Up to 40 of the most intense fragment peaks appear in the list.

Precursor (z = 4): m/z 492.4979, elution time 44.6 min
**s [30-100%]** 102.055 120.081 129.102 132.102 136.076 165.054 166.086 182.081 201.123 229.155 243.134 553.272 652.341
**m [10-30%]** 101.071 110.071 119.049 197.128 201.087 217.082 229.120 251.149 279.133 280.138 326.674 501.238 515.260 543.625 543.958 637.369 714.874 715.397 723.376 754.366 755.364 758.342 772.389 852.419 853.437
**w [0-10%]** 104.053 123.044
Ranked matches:
  SAREAQDSKKVVEDIEY | 90%
Modifications: none | Formula: C83H135N23O32 | Backbone bonds with an ion: 5 of 16 | Protein: NADH dehydrogenase [ubiquinone] 1 alpha subcomplex subunit 10, mitochondrial (NDUFA10, O95299) | Protein's organism: Homo sapiens | Measured neutral mass: 1965.962 Da
Annotated peaks: imm Q (101.071) | imm E (102.055) | imm Y (136.076) | y1 (182.081) | b5 (515.260) | b13(2+) (714.874) | b7 (758.342) | b14(2+) (772.389)

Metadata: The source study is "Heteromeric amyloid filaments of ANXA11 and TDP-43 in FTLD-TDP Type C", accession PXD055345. This one is from Homo sapiens. Sample details: material: prefrontal cortex, sarkosyl-insoluble filament extract; clinical group: FTLD-TDP type C; extract: sarkosyl-insoluble, chymotrypsin digest; fraction: 1. The proteins underwent chymotrypsin digestion. The instrument was Q Exactive Plus, and the fragmentation method was HCD.